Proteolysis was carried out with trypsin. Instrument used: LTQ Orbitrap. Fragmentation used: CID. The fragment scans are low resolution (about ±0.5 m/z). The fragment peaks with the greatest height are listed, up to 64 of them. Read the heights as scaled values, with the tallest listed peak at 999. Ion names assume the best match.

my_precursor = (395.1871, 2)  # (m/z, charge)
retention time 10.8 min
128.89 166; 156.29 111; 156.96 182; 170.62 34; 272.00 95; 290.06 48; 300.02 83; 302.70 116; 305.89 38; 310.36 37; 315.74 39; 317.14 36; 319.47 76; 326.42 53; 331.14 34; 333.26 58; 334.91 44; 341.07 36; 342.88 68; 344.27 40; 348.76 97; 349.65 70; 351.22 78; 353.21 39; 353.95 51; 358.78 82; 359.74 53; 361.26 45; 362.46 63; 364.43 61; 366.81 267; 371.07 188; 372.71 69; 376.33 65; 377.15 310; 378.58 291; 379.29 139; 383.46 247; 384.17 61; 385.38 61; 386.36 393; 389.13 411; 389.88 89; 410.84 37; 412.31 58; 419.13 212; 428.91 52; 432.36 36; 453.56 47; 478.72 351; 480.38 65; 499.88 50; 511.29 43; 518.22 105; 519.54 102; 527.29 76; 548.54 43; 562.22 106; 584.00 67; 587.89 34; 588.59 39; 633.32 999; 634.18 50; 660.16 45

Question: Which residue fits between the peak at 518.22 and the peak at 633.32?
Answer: The difference is 115.10, which corresponds to aspartate (D), residue mass 115.03.

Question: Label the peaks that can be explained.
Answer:
ion	m/z
a2	128.89
b2	156.96
b3	272.00
y2	290.06
y6^2+	366.81
b4	371.07
parent-H2O^2+	386.36
y3	419.13
y4	518.22
y5	633.32
y5 isotope	634.18

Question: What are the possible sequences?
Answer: GVDVEDR, 90%

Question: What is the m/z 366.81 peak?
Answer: The m/z 366.81 peak is y6^2+, meaning the last 6 residues (VDVEDR), charge 2+.